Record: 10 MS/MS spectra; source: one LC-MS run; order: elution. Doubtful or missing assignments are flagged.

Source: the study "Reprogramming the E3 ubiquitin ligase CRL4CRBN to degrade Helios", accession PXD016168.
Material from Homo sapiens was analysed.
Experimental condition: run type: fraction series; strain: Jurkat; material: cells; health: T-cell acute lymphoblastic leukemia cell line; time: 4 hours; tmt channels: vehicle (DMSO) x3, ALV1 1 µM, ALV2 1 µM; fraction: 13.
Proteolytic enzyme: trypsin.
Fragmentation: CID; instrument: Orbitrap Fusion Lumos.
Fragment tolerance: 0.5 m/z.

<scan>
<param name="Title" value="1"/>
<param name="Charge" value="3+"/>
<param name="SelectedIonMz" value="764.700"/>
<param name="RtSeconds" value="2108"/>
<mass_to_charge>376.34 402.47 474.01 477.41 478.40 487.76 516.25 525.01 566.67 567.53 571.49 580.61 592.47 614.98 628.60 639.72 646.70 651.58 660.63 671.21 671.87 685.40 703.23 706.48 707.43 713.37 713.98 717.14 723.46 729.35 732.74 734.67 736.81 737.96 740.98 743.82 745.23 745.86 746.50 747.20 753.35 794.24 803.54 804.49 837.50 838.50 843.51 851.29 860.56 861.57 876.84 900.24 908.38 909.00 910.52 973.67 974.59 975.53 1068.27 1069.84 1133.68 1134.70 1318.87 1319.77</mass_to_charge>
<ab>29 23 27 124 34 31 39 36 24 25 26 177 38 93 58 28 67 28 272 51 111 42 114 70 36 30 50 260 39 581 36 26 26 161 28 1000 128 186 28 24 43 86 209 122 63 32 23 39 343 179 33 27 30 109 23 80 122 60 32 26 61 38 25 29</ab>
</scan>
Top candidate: [TMT6plex]-AM[Oxidation]EEMHGQC[Carbamidomethyl]LGPNDTK[TMT6plex] (fair, 70%); alternatively [TMT6plex]-AMEEM[Oxidation]HGQC[Carbamidomethyl]LGPNDTK[TMT6plex] (speculative, 30%)
Fragment assignments, taking the likeliest candidate:
376.34	y1
477.41	y2
592.47	y3
803.54	y5
860.56	y6
973.67	y7
1133.68	y8
567.53	y8++
1318.87	y10
837.50	b5
974.59	b6
580.61	b8++
1319.77	b9
660.63	b9++
717.14	b10++
745.23	b11++
843.51	y6-NH3
794.24	y12++ or b12++
478.40	y2 iso1
804.49	y5 iso1
838.50	b5 iso1
861.57	y6 iso1
975.53	b6 iso1
1134.70	y8 iso1

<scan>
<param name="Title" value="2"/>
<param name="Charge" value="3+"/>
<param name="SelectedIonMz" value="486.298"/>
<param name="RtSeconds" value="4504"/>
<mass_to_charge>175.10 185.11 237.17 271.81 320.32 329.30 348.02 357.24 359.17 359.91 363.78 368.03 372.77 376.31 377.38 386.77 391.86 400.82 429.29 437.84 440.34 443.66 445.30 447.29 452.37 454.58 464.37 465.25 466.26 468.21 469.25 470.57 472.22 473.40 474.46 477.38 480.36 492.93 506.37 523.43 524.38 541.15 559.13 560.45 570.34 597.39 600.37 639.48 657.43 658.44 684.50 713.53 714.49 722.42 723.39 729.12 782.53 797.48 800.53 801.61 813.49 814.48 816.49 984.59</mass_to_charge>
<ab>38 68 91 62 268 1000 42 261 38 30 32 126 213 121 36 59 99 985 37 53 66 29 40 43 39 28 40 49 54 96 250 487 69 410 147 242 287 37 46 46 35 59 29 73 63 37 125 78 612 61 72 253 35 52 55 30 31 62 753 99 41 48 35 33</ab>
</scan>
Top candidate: [TMT6plex]-EIQISPSPK[TMT6plex] (firm, 99%)
Fragment assignments:
376.31	y1
473.40	y2
560.45	y3
657.43	y4
329.30	y4++
372.77	y5++
429.29	y6++
359.17	b1
600.37	b3
713.53	b4
357.24	b4++
800.53	b5
400.82	b5++
984.59	b7
639.48	y4-H2O
320.32	y4-H2O++
782.53	b5-H2O
391.86	b5-H2O++
480.36	precursor-H2O+++
377.38	y1 iso1
474.46	y2 iso1
658.44	y4 iso1
714.49	b4 iso1
801.61	b5 iso1

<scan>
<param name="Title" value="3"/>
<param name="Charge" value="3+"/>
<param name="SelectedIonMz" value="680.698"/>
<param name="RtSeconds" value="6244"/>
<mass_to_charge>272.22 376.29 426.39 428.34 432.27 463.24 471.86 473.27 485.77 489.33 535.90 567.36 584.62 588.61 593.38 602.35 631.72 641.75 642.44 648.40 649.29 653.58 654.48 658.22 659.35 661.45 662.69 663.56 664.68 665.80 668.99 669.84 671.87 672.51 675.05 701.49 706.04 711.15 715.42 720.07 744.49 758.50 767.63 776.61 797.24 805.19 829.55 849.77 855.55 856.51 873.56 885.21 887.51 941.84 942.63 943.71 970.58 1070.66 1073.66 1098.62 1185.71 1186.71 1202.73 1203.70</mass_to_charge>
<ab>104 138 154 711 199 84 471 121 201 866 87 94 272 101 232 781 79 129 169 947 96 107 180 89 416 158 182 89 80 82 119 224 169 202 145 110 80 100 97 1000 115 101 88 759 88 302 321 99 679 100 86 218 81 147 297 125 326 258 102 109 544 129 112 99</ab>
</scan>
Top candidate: [TMT6plex]-PVSTTNLQDPGVLGC[Carbamidomethyl]PR (firm, 99%)
Fragment assignments:
272.22	y2
432.27	y3
489.33	y4
602.35	y5
701.49	y6
758.50	y7
855.55	y8
428.34	y8++
970.58	y9
485.77	y9++
1098.62	y10
426.39	b2
715.42	b5
829.55	b6
942.63	b7
471.86	b7++
1070.66	b8
535.90	b8++
1185.71	b9
593.38	b9++
720.07	b12++
776.61	b13++
805.19	b14++
885.21	b15++
661.45	b11-H2O++
711.15	b12-H2O++
767.63	b13-H2O++
675.05	precursor-H2O+++
856.51	y8 iso1
943.71	b7 iso1
1186.71	b9 iso1

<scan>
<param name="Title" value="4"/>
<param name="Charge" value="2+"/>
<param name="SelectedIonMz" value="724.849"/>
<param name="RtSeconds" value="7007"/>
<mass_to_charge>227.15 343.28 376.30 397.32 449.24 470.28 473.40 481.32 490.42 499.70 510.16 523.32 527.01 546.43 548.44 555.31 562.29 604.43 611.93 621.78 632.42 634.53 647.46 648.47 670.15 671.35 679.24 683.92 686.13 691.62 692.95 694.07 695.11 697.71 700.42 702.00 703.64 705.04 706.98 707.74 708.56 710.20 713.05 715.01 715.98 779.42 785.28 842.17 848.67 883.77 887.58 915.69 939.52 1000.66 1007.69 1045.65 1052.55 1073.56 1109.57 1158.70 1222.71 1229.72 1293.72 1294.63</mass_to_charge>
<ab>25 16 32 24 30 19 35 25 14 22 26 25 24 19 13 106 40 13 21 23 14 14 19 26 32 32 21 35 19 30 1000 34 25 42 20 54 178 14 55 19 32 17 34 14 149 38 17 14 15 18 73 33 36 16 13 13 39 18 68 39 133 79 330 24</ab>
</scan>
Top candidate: [TMT6plex]-EMAAM[Oxidation]C[Carbamidomethyl]LGLAH (good, 85%); alternatively [TMT6plex]-EM[Oxidation]AAMC[Carbamidomethyl]LGLAH (speculative, 10%)
Fragment assignments, taking the likeliest candidate:
227.15	y2
397.32	y4
632.42	b4
779.42	b5
939.52	b6
1052.55	b7
1109.57	b8
1222.71	b9
1293.72	b10
715.98	precursor-H2O++
1294.63	b10 iso1

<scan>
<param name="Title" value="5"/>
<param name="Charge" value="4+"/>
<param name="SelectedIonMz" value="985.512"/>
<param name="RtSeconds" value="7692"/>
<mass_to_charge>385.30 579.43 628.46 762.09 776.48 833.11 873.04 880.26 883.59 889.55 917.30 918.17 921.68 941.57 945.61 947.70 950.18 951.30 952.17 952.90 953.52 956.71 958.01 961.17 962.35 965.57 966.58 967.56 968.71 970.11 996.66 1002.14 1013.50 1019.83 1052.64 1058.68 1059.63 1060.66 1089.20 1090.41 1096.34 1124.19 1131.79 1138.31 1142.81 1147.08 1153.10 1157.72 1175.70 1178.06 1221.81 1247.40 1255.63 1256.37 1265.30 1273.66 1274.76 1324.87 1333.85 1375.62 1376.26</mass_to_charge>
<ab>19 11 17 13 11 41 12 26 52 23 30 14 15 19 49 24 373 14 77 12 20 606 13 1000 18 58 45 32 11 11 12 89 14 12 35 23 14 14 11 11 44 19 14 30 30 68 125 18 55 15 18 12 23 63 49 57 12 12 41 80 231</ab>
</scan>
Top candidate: [TMT6plex]-QENIAGPC[Carbamidomethyl]RPAQLPAVAPIAASSHPHSSVITS[Phospho]PLR (tentative, 60%); alternatively [TMT6plex]-QENIAGPC[Carbamidomethyl]RPAQLPAVAPIAASSHPHSS[Phospho]VITSPLR (speculative, 15%); alternatively [TMT6plex]-QENIAGPC[Carbamidomethyl]RPAQLPAVAPIAASSHPHS[Phospho]SVITSPLR (speculative, 10%); alternatively another sequence or form (speculative, 15%)
Fragment assignments, taking the likeliest candidate:
1273.66	y11
1138.31	y22++
947.70	y27+++
833.11	b13++
1002.14	b17++
1142.81	b20++
1265.30	b23++
1175.70	y11-H3PO4
1153.10	b32-H3PO4+++
961.17	precursor-H3PO4++++
1274.76	y11 iso1

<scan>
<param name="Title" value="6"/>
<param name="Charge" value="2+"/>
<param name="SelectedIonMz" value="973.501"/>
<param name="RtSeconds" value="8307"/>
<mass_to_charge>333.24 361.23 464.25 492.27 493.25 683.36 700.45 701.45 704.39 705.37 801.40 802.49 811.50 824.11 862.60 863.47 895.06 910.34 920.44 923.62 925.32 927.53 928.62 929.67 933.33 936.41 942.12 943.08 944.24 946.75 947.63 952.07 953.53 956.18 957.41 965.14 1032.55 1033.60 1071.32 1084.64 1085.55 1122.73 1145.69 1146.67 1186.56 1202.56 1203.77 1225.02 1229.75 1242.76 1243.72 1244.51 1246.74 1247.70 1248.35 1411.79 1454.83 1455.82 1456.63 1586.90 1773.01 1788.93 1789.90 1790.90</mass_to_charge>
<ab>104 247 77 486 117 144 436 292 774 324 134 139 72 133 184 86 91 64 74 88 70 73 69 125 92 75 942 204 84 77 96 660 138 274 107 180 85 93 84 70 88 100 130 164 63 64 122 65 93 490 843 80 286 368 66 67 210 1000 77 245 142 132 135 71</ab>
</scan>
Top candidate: [TMT6plex]-MMPDGTLGLTPPTTER (good, 90%)
Fragment assignments:
700.45	y6
801.40	y7
1084.64	y10
1242.76	y12
1454.83	y14
361.23	b1
492.27	b2
704.39	b4
862.60	b6
1032.55	b8
1145.69	b9
1246.74	b10
683.36	y6-NH3
953.53	y9-H2O
333.24	a1
464.25	a2
947.63	a7
493.25	b2 iso1
705.37	b4 iso1
863.47	b6 iso1

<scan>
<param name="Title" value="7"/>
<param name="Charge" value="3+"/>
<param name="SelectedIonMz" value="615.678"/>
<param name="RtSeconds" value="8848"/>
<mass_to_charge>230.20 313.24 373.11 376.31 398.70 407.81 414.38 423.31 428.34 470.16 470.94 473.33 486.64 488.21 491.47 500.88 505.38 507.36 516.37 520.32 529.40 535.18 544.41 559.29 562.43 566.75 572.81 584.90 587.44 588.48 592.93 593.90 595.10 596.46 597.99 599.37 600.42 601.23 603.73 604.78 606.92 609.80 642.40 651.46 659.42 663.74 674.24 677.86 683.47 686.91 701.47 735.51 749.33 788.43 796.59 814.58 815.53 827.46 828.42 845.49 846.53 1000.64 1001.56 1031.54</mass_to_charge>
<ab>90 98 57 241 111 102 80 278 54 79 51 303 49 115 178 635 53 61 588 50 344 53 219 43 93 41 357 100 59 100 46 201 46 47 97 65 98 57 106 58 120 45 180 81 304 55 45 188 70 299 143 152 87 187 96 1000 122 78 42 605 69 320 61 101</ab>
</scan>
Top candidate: not identified

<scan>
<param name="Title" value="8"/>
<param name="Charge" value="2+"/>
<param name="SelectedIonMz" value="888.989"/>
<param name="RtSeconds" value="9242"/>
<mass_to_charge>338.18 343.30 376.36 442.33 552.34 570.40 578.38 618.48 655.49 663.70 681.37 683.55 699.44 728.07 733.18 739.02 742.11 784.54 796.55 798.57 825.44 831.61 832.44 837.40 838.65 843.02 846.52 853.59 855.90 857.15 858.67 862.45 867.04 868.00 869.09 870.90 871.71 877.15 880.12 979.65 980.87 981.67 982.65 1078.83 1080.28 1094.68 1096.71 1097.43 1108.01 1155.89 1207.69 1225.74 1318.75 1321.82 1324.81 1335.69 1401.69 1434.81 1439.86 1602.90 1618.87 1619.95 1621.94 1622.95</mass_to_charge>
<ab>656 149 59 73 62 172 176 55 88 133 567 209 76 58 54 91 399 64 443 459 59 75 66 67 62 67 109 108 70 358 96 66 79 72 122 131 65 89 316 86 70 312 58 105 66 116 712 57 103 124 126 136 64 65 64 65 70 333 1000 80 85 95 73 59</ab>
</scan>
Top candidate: [TMT6plex]-IVQLLGQ[Deamidated]NEVDYR (fair, 70%); alternatively [TMT6plex]-IVQLLGQN[Deamidated]EVDYR (speculative, 30%)
Fragment assignments, taking the likeliest candidate:
338.18	y2
552.34	y4
681.37	y5
981.67	y8
1094.68	y9
1207.69	y10
1335.69	y11
1434.81	y12
343.30	b1
442.33	b2
570.40	b3
683.55	b4
796.55	b5
853.59	b6
982.65	b7
1096.71	b8
1225.74	b9
1324.81	b10
1439.86	b11
1602.90	b12
1318.75	y11-NH3
1078.83	b8-H2O
655.49	a4
880.12	precursor-H2O++

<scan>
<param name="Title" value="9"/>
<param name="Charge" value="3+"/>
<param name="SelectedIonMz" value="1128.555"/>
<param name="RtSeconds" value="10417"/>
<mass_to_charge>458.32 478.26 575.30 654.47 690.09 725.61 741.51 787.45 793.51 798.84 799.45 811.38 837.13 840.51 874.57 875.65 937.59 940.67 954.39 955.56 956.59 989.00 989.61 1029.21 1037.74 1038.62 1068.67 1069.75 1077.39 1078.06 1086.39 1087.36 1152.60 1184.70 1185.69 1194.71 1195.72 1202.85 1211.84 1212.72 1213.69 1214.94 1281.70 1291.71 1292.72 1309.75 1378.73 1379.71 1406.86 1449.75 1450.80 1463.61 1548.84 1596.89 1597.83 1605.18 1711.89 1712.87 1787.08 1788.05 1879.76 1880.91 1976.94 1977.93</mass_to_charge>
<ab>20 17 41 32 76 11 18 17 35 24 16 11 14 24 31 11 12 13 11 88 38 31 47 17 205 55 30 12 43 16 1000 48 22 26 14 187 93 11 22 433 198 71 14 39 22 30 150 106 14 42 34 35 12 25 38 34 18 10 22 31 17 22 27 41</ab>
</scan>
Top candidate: [TMT6plex]-VEPVGEDLGSPPPPADFAPEDYSSFQHIR via the M+1 peak (firm, 99%)
Fragment assignments:
787.45	y6
874.57	y7
1152.60	y9
1281.70	y10
1378.73	y11
690.09	y11++
1449.75	y12
1596.89	y13
1711.89	y14
1976.94	y17
989.00	y17++
1086.39	y19++
1214.94	y22++
458.32	b2
654.47	b4
840.51	b6
955.56	b7
1068.67	b8
1212.72	b10
1309.75	b11
1787.08	b16
1194.71	b10-H2O
1291.71	b11-H2O
1184.70	a10
1037.74	y18++ or y8
875.65	y7 iso1
956.59	b7 iso1
1069.75	b8 iso1
1195.72	b10-H2O iso1
1213.69	b10 iso1
1292.72	b11-H2O iso1
1379.71	y11 iso1
1450.80	y12 iso1
1712.87	y14 iso1

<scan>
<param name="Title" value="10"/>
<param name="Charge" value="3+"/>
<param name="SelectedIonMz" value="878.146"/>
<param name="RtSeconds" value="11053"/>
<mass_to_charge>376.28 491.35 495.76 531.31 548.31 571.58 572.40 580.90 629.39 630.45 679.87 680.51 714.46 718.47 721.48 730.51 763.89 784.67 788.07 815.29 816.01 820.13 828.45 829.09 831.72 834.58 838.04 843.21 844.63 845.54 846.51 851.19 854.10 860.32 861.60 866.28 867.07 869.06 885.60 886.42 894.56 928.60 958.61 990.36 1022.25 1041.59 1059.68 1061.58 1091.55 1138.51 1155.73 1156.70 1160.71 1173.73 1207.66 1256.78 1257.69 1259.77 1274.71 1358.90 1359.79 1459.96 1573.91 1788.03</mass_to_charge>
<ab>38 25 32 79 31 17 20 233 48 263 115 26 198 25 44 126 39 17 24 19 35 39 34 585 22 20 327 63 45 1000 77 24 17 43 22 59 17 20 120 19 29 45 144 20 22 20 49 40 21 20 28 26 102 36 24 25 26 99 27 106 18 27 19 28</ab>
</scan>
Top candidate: [TMT6plex]-INN[Deamidated]AAFEAVVVTNTIPQEDK[TMT6plex] (tentative, 50%); alternatively [TMT6plex]-IN[Deamidated]NAAFEAVVVTNTIPQEDK[TMT6plex] (tentative, 45%)
Fragment assignments, taking the likeliest candidate:
376.28	y1
491.35	y2
845.54	y5
958.61	y6
1059.68	y7
1173.73	y8
1274.71	y9
572.40	b3
714.46	b5
861.60	b6
1061.58	b8
1160.71	b9
580.90	b9++
1259.77	b10
630.45	b10++
1358.90	b11
679.87	b11++
1459.96	b12
1573.91	b13
838.04	b14++
1788.03	b15
894.56	b15++
1041.59	y7-H2O
1155.73	y8-H2O
1256.78	y9-H2O
1257.69	y9-NH3
1022.25	y17-H2O++
721.48	b12-H2O++
829.09	b14-H2O++
885.60	b15-H2O++
730.51	b12++ or y4-H2O
846.51	y5 iso1
1359.79	b11 iso1